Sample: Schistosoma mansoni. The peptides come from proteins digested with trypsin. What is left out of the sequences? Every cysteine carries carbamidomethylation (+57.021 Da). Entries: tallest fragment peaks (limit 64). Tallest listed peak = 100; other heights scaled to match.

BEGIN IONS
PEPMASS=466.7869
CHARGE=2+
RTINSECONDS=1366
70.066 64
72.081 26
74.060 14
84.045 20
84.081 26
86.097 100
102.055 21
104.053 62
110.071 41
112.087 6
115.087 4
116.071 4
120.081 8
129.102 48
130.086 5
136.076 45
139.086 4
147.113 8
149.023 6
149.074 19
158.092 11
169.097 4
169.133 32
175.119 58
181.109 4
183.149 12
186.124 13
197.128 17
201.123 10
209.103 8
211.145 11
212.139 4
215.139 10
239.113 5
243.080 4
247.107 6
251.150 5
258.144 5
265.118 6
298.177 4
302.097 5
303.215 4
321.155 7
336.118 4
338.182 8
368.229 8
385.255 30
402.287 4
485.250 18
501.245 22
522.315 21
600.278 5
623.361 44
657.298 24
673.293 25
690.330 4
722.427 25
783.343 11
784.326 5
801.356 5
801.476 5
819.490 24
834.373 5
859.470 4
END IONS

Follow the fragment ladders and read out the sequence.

The 2+ precursor at m/z 466.7869 corresponds to a neutral mass of 931.559 Da.

y ions: C-terminus first, starting mass water plus a proton (19.018):
y1 175.119: +156.101 = R
y3 385.255: +210.136 = maybe L/I + P; order not shown
y4 522.315: +137.060 = H
y5 623.361: +101.046 = T
y6 722.427: +99.066 = V
y7 819.490: +97.063 = P
How far from the last y ion to MH+? 113.08 = L/I

That gives LPVTH[210.136]R; these steps do not settle the rest. L = Leu or Ile.

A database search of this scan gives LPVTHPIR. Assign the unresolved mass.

210.136: PI, 210.137 by calculation
Peptide mass: 931.560 Da (calculated).

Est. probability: 99%
Assigned peaks: 86.097 (immonium L/I) | 70.066 (immonium P) | 175.119 (y1+) | 623.361 (y5+) | 110.071 (immonium H) | 169.133 (int. PV-CO) | 385.255 (y3+) | 72.081 (immonium V) | 722.427 (y6+) | 819.490 (y7+) | 522.315 (y4+) | 197.128 (int. PV) | 74.060 (immonium T) | 183.149 (a2+) | 158.092 (y1-NH3+) | 211.145 (b2+) | 201.123 (int. VT) | 368.229 (y3-NH3+) | 338.182 (int. VTH) | 112.087 (immonium R-NH3) | 801.476 (y7-H2O+) | 239.113 (int. TH) | 298.177 (int. PVT)